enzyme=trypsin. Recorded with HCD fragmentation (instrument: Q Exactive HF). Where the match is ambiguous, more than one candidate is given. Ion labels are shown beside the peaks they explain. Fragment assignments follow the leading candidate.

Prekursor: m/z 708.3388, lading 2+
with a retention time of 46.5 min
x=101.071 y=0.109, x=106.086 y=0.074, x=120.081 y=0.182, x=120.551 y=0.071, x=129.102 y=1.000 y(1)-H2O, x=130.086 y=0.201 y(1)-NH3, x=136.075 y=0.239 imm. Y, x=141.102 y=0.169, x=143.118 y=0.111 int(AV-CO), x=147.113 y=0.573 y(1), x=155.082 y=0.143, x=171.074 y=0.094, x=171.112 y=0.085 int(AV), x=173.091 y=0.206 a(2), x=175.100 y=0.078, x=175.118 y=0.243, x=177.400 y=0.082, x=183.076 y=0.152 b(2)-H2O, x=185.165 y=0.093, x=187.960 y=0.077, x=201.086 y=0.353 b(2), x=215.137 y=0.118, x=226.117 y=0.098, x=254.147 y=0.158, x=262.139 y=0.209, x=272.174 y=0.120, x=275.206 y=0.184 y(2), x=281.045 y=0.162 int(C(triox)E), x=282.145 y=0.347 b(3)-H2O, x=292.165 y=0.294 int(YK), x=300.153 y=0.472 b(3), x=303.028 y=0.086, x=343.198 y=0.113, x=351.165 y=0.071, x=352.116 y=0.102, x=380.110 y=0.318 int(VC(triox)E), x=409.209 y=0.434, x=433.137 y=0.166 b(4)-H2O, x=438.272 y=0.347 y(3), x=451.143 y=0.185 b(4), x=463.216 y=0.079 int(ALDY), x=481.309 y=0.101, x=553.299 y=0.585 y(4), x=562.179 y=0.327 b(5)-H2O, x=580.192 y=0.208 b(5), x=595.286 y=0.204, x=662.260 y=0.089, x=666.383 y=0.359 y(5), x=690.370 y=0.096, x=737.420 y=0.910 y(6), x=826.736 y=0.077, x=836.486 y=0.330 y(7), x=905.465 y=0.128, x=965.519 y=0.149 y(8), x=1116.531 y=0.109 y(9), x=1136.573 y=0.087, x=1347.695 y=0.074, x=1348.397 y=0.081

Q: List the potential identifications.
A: EAVC(triox)EVALDYKK [0.90]